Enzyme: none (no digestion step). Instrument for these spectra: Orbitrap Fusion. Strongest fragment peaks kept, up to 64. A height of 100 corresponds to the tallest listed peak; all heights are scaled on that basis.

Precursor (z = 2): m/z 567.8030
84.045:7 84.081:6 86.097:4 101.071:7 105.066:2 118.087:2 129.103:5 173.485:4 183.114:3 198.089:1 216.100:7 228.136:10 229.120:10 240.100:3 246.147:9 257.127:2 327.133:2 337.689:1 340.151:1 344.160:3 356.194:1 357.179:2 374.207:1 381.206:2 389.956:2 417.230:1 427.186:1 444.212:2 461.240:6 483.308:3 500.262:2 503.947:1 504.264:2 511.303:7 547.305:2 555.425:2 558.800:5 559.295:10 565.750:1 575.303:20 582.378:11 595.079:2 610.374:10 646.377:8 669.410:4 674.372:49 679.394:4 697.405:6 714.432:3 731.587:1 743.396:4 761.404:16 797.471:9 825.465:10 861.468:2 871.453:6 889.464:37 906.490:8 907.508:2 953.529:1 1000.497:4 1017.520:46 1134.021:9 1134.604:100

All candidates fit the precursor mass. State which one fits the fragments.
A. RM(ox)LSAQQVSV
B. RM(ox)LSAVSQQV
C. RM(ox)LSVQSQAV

B, RM(ox)LSAVSQQV. Ion types: b and y; matched: 5 for A, 13 for B and 4 for C.

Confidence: confident
Fragment assignments: 84.045 = imm Q-NH3, 86.097 = imm L/I, 101.071 = imm Q, 118.087 = y1+, 198.089 = internal SQ-H2O, 216.100 = internal SQ, 228.136 = y2-H2O+, 229.120 = y2-NH3+, 246.147 = y2+, 257.127 = internal QQ, 337.689 = b6++, 344.160 = internal SQQ, 356.194 = y3-H2O+, 357.179 = y3-NH3+, 374.207 = y3+, 381.206 = b7++, 417.230 = b3+, 444.212 = y4-NH3+, 461.240 = y4+, 500.262 = b9-H2O++, 504.264 = b4+, 511.303 = b5-CH4SO+, 547.305 = a5+, 558.800 = precursor-H2O++, 559.295 = precursor-NH3++, 575.303 = b5+, 610.374 = b6-CH4SO+, 646.377 = a6+, 674.372 = b6+, 697.405 = b7-CH4SO+, 743.396 = b7-H2O+, 761.404 = b7+, 825.465 = b8-CH4SO+, 861.468 = a8+, 871.453 = b8-H2O+, 889.464 = b8+, 953.529 = b9-CH4SO+, 1000.497 = b9-NH3+, 1017.520 = b9+, 1134.604 = precursor+